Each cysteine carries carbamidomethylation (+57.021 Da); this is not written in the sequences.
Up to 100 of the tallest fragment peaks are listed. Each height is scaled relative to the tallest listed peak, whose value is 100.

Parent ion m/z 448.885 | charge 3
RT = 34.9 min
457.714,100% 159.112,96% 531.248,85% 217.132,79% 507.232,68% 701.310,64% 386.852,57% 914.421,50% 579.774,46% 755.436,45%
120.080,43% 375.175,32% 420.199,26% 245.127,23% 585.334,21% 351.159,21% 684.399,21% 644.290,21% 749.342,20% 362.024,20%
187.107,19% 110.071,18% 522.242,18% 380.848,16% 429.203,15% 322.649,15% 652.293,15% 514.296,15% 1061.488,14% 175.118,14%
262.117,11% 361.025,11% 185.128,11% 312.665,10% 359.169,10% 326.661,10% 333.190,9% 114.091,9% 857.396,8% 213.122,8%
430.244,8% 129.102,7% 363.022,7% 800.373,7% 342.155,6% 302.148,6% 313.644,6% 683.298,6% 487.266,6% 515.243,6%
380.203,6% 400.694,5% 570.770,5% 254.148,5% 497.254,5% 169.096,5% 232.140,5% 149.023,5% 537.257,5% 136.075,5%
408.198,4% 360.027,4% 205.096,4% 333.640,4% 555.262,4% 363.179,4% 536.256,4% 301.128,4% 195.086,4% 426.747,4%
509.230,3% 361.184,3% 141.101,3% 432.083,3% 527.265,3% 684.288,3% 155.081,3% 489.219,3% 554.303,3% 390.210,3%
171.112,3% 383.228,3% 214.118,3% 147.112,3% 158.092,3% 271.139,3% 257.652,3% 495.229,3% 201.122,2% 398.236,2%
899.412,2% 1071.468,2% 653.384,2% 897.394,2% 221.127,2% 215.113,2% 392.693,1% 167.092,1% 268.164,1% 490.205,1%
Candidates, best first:
* SVPFGGVGHSGMGR	very strong, 99%
Calculated monoisotopic mass: 1343.6405 Da; Bond coverage: 12 of 13; From protein: Aldehyde dehydrogenase family 3 member B2 (ALDH3B2, P48448); Location: 318-331; Observed mass: 1343.633 Da; Residues the ladder does not order: S1-V2
Fragment ions:
110.071 Imm-H
120.080 Imm-F
158.092 y1-NH3
159.112 a2
167.092 int GH-CO
169.096 b2-H2O
175.118 y1
187.107 b2
195.086 int GH
205.096 int FG
214.118 int GGV
215.113 y2-NH3
217.132 int PF-CO
232.140 y2
245.127 int PF
262.117 int FGG
271.139 int GGVG
302.148 int PFG
313.644 y6-H2O²⁺
322.649 y6²⁺
342.155 y7-H2O²⁺
351.159 y7²⁺
359.169 int PFGG
361.184 int FGGV
363.179 y3
386.852 y12³⁺
400.694 y8²⁺
420.199 y4
429.203 y9²⁺
457.714 y10²⁺
489.219 y5-H2O
490.205 y5-NH3
507.232 y5
522.242 y11-H2O²⁺
531.248 y11²⁺
570.770 y12-H2O²⁺
579.774 y12²⁺
644.290 y6
683.298 y7-H2O
684.288 y7-NH3
701.310 y7
800.373 y8
857.396 y9
897.394 y10-NH3
914.421 y10
1061.488 y11

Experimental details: Sample from Homo sapiens. Fragmentation = HCD.